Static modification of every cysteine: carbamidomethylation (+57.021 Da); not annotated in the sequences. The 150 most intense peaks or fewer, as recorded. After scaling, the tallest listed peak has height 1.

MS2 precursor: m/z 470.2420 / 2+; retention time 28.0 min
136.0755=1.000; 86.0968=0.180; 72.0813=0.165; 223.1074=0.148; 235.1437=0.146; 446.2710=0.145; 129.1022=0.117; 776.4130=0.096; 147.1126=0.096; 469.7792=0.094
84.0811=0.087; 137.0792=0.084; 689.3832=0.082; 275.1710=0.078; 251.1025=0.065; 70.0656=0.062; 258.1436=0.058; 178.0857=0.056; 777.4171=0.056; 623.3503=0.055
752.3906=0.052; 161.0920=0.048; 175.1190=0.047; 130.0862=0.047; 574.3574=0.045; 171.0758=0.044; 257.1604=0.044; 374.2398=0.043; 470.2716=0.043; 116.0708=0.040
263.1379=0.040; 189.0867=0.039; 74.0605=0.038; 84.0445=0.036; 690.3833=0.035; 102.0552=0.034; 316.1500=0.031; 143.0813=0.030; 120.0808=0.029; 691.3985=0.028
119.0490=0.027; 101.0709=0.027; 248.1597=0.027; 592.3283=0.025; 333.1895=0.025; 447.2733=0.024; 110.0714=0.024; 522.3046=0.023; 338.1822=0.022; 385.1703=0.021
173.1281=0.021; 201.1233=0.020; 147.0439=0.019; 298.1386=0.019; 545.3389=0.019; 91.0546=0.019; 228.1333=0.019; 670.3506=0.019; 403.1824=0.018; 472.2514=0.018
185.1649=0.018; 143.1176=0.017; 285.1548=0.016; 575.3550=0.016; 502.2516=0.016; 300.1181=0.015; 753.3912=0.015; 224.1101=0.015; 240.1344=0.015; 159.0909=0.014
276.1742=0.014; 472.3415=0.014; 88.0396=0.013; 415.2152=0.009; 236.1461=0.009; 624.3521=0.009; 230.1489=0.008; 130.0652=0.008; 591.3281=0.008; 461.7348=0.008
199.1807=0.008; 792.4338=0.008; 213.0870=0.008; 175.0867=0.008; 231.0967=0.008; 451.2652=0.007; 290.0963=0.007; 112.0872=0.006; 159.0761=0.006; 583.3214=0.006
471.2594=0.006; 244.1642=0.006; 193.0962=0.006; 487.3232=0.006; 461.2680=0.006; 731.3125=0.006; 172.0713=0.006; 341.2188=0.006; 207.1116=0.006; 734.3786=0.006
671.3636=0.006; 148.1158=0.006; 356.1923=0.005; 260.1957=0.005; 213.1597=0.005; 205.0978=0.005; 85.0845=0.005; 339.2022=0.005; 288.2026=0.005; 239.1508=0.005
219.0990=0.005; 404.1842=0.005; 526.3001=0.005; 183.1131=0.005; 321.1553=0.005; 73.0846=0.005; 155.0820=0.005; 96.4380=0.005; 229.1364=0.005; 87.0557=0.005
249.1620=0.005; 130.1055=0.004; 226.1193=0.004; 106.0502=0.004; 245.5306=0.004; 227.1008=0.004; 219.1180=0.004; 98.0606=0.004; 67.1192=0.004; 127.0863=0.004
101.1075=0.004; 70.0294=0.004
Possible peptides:
1. YSDSLVQK	0.99
Chemical formula: C41H66N10O15; Error: -1.6 ppm; Cleavages seen: 7 of 7; Protein: DNA mismatch repair protein Msh6 (MSH6, P52701); Organism: Homo sapiens; Precursor neutral mass: 938.469 Da
Peak assignments:
ion	m/z
imm V	72.0813
imm V iso1	73.0846
imm Q-17	84.0445
imm K-17	84.0811
imm K-17 iso1	85.0845
imm L/I	86.0968
imm D	88.0396
imm Q	101.0709
imm K	101.1075
y1-18	129.1022
y1-17	130.0862
y1-18 iso1	130.1055
imm Y	136.0755
imm Y iso1	137.0792
y1	147.1126
y1 iso1	148.1158
int. SL-28	173.1281
int. SL-18	183.1131
int. LV-28	185.1649
int. SL	201.1233
int. LV	213.1597
a2	223.1074
a2 iso1	224.1101
int. VQ	228.1333
int. VQ iso1	229.1364
y4^2	244.1642
b2	251.1025
y2-18	257.1604
y2-17	258.1436
y2	275.1710
y2 iso1	276.1742
int. SDS	290.0963
int. DSL-18	298.1386
int. DSL	316.1500
int. LVQ	341.2188
y3	374.2398
int. SDSL	403.1824
int. SDSL iso1	404.1842
int. DSLV	415.2152
y4	487.3232
y5	574.3574
y6	689.3832
y6 iso1	690.3833
y7	776.4130
y7 iso1	777.4171

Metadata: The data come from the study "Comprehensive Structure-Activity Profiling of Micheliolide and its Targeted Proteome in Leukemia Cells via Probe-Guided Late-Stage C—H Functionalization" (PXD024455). The biological source of the sample is Homo sapiens. Experimental condition: strain: M9-ENL1; material: cell lysate; extract: neutravidin pull-down with biotinylated micheliolide probe. Proteins were proteolysed with trypsin. MS/MS on Q Exactive Plus, fragmentation by HCD.